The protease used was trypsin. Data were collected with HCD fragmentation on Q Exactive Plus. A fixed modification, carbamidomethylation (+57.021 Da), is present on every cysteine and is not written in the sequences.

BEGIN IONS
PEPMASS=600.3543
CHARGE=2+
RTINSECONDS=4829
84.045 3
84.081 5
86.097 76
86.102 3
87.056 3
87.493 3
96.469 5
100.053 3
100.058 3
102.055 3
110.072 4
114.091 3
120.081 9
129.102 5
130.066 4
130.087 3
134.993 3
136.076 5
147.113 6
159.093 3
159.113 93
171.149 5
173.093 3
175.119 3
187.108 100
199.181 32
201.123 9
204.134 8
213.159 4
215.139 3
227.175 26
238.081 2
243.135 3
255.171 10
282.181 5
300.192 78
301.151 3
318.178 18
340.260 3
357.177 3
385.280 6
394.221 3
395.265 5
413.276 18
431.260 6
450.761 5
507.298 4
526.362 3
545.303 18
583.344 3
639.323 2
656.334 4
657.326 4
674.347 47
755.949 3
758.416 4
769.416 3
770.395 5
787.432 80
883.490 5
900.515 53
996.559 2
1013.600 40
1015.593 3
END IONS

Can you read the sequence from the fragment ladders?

The precursor ion at m/z 600.3543 carries charge 2+, so its neutral mass is 1198.694 Da.

y ions: C-terminus first, starting mass water plus a proton (19.018):
y1 147.113: +128.095 = K
y2 204.134: +57.021 = G
y3 318.178: +114.044 = N
y4 431.260: +113.082 = L/I
y5 545.303: +114.043 = N
y6 674.347: +129.044 = E
y7 787.432: +113.085 = L/I
y8 900.515: +113.083 = L/I
y9 1013.600: +113.085 = L/I
From the last y ion up to MH+: 186.10 = tentatively S + V, order unknown

Reading from the N-terminal end, the b series starts at a proton (1.007):
b2 187.108: +186.101 = tentatively S + V, order unknown
b3 300.192: +113.084 = L/I
b4 413.276: +113.084 = L/I
b5 526.362: +113.086 = L/I

What the steps support is <186.101>LLLENLNGK; they leave the rest open. Mass does not tell L from I, so L stands for either.

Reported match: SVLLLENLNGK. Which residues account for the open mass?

186.101: SV, 186.100 by calculation
Its calculated mass is 1198.692 Da, and the precursor gives 1198.694.

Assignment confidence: near certain
Fragment matches: 84.05: imm(E-H2O), 84.08: imm(K-NH3), 86.10: imm(L/I), 87.06: imm(N), 102.06: imm(E), 129.10: y1-H2O, 130.09: y1-NH3, 147.11: y1, 159.11: a2, 187.11: b2, 199.18: LL-CO internal, 204.13: y2, 213.16: VL internal, 215.14: LE-CO internal, 227.18: LL internal, 243.14: LE internal, 282.18: b3-H2O, 300.19: b3, 301.15: y3-NH3, 318.18: y3, 340.26: LLL internal, 357.18: LEN internal, 385.28: a4, 394.22: y7++, 395.27: b4-H2O, 413.28: b4, 431.26: y4, 450.76: y8++, 507.30: y9++, 526.36: b5, 545.30: y5, 656.33: y6-H2O, 657.33: y6-NH3, 674.35: y6, 769.42: y7-H2O, 787.43: y7, 883.49: y8-NH3, 900.52: y8, 1013.60: y9